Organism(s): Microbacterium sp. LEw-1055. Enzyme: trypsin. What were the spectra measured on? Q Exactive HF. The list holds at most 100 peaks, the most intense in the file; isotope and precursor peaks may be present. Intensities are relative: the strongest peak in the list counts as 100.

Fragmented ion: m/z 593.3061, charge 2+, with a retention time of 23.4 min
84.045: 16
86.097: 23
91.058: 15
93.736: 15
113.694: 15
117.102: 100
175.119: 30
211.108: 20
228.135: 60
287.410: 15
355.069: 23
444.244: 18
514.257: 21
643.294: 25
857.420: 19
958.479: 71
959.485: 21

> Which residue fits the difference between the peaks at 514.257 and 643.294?
Subtraction gives 129.037, which matches the residue mass of glutamate (E) (129.043).

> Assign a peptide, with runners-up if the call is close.
VQTTLEHAMR, 99%

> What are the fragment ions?
mz,ion
84.045,immonium E-H2O
86.097,immonium L/I
175.119,y1
211.108,b2-NH3
228.135,b2
444.244,internal-QTTL
514.257,y4
643.294,y5
958.479,y8
959.485,y8 M+1

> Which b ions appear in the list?
b2.